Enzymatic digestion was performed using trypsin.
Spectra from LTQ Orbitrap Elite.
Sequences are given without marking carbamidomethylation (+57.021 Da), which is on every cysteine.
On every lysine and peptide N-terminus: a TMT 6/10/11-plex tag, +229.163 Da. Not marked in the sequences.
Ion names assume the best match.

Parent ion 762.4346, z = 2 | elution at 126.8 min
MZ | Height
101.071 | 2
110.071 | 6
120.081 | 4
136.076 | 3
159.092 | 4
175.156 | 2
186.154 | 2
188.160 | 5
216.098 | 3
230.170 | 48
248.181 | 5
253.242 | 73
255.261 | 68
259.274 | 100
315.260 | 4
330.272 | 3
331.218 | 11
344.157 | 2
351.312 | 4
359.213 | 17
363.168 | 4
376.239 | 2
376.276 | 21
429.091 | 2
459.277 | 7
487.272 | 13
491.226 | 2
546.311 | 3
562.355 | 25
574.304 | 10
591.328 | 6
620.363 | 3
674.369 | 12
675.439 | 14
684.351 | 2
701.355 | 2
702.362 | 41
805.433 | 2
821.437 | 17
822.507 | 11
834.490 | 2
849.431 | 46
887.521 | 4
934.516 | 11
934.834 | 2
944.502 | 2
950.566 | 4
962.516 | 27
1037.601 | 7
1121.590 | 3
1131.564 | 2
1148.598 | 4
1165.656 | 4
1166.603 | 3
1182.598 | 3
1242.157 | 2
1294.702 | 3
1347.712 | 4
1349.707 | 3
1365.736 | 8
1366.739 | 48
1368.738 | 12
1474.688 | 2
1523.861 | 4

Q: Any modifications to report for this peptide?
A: No modification to report.

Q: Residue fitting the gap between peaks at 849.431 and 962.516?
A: The gap is 113.085, which matches leucine or isoleucine (L/I), residue mass 113.084.

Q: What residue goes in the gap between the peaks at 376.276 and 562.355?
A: The gap amounts to 186.079; the matching residue is tryptophan (W) at residue mass 186.079.

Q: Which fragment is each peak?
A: y1 +K at 376.276, y2 +W at 562.355, y3 +I at 675.439, y4 +F at 822.507, y5 +Q at 950.566, y6 +S at 1037.601, y7 +Q at 1165.656, b1 +E at 359.213, b2 +Q at 487.272, b3 +S at 574.304, b4 +Q at 702.362, b5 +F at 849.431, b6 +I at 962.516, b7 +W at 1148.598, b4-H2O at 684.351, b6-H2O at 944.502, b7-NH3 at 1131.564, a1 at 331.218, a2 at 459.277, a3 at 546.311, a4 at 674.369, a5 at 821.437, a6 at 934.516, p at 1523.861, internal QSQ at 344.157, internal SQF at 363.168, internal QSQF at 491.226, immonium Q at 101.071, immonium F at 120.081, immonium W at 159.092, tag ion at 230.170

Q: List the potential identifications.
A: EQSQFIWK
Match confidence: 99%